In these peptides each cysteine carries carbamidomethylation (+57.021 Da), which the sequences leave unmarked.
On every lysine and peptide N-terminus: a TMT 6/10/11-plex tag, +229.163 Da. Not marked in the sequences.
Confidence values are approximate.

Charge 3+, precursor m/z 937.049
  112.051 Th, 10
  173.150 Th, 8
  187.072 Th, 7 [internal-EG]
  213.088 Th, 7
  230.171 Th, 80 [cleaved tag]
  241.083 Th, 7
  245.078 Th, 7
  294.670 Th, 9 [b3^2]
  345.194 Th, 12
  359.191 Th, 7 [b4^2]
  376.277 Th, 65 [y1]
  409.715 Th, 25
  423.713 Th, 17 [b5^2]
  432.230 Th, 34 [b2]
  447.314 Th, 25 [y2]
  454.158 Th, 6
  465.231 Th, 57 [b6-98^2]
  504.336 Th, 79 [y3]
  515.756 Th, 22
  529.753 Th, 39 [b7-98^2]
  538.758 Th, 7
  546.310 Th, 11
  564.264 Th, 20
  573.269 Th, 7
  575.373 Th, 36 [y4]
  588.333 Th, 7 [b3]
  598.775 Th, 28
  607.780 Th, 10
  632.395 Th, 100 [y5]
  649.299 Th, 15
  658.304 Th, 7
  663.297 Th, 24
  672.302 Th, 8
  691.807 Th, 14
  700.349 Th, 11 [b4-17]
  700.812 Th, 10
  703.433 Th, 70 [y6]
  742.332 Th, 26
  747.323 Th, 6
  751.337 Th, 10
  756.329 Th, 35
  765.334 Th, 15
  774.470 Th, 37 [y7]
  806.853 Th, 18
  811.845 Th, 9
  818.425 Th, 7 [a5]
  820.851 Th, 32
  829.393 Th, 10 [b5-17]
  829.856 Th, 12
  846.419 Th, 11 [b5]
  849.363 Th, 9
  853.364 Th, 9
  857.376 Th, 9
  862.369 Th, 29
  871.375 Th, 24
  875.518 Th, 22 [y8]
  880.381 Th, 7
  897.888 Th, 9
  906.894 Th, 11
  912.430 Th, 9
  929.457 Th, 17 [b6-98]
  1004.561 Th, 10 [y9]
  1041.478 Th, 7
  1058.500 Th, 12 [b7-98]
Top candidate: SDREET[Phospho]ES[Phospho]S[Phospho]EGEETAAGAGAK (very high, 98%)
Molecular formula: C97[13C]8H174N27[15N]2O54P3
Theoretical neutral mass: 2808.1183 Da
Intensity explained: 58%
Taxon: Mus musculus
Precursor neutral mass: 2808.125 Da
Order not fixed by the main ion series: S1-D2, T6-E12

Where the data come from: The origin of the sample is Mus musculus. Conditions of this sample: strain: C57BL/6J; material: pancreatic islets.